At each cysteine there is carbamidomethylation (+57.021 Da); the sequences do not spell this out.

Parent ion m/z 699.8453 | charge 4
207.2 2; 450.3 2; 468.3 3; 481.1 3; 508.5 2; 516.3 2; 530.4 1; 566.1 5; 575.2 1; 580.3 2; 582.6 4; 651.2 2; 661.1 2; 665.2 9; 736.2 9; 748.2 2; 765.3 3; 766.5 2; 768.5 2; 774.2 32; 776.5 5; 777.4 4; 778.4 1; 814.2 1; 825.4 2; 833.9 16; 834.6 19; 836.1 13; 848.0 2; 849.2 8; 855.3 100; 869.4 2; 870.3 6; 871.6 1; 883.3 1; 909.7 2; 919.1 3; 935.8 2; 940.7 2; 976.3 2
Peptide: AYGWNIVRVAN[+0.9840]GDTDLDGIEKGFRE
Match probability: 80%
Ion assignments: {"468.3": "y8++", "508.5": "y4", "566.1": "b10++", "582.6": "y10++", "665.2": "y18+++", "765.3": "y6", "766.5": "y6 isotope", "774.2": "y21+++", "833.9": "y15++", "836.1": "y22+++", "849.2": "y23-NH3+++ or y23-H2O+++", "869.4": "y16++", "919.1": "y17++"}

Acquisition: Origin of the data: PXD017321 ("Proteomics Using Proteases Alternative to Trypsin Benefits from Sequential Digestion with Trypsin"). Species of origin: Schizosaccharomyces pombe OY26. The study compares proteases alternative to trypsin (elastase, AspN, GluC, chymotrypsin, proteinase K), alone or in sequential digestion with trypsin, for protein identification and sequence coverage in fission yeast whole cell lysates. The runs deposited here are replicate digests of one lysate with AspN or GluC. The sample: strain: oy26; material: whole cell lysate; extract: in-gel digest with GluC. The protein sample was treated with Glu-C for digestion. The mass spectrometer used was LTQ Orbitrap Elite, with CID as the fragmentation method. The fragment scans are low resolution (about ±0.5 m/z).